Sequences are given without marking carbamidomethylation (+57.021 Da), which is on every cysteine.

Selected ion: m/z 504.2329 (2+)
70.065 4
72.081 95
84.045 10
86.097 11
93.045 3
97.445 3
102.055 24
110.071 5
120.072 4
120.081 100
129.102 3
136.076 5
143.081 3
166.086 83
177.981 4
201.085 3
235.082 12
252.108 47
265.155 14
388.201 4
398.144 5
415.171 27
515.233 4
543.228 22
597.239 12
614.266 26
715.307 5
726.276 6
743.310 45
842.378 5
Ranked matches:
* NHYQAEVF, 0.99
Modifications: none; Molecular formula: C46H62N12O14; Monoisotopic mass: 1006.4508 Da; Mass error: +0.4 ppm; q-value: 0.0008; Precursor neutral mass: 1006.451 Da; Cleavage: one end was not made by the enzyme
Annotated peaks: imm V = 72.081; imm E-H2O = 84.045; imm E = 102.055; imm H = 110.071; imm F = 120.081; imm Y = 136.076; y1 = 166.086; internal AE = 201.085; b2-NH3 = 235.082; b2 = 252.108; y2 = 265.155; b3-NH3 = 398.144; b3 = 415.171; a4 = 515.233; b4 = 543.228; b5-NH3 = 597.239; b5 = 614.266; b6-NH3 = 726.276; b6 = 743.310; b7 = 842.378

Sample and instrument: Cleaved with trypsin. MS instrument: Q Exactive Plus.